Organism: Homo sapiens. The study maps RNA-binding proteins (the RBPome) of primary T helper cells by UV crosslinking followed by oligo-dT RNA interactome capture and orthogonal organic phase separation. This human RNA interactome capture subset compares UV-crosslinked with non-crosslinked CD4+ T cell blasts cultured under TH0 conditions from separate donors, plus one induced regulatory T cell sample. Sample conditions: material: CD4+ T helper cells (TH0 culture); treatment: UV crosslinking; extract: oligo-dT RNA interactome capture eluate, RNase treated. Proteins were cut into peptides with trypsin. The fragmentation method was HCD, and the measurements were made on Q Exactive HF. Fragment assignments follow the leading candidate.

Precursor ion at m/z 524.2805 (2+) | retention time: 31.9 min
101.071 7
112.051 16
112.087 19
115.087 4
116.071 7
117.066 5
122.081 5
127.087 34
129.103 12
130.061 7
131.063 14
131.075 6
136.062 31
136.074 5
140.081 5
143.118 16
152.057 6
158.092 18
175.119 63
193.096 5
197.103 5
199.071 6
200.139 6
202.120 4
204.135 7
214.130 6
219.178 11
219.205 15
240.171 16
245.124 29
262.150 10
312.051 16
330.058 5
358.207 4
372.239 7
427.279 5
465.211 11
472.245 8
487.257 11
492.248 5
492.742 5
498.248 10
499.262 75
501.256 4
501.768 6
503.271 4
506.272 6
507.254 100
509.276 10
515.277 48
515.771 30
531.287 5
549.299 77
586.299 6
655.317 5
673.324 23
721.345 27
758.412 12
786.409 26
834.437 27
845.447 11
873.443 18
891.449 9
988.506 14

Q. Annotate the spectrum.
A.
| m/z | ion |
|---|---|
| 175.12 | y1 |
| 262.15 | y2 |
| 549.30 | y5 |
| 721.35 | y7 |
| 834.44 | y8 |
| 214.13 | b1 |
| 499.26 | b4 |
| 586.30 | b5 |
| 673.32 | b6 |
| 786.41 | b7 |
| 873.44 | b8 |
| 158.09 | y1-NH3 |
| 245.12 | y2-NH3 |
| 358.21 | y3-NH3 |
| 531.29 | y5-H2O |
| 655.32 | b6-H2O |
| 758.41 | a7 |
| 845.45 | a8 |
| 515.28 | prec-H2O 2+ |
| 515.77 | prec-NH3 2+ |
| 112.09 | imm(R-NH3) |

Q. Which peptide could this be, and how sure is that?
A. {"[Carbamidomethyl]-RLGDSSLSR": "85%", "something unlisted": "15%"}

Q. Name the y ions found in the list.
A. y1, y2, y5, y7 and y8.

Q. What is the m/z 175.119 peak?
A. The ion at m/z 175.119 is y1, corresponding to the last residue (R), charge 1+.

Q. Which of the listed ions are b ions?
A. b1, b4, b5, b6, b7 and b8.

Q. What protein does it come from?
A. Eukaryotic translation initiation factor 3 subunit A (EIF3A, Q14152), residues 877 to 885.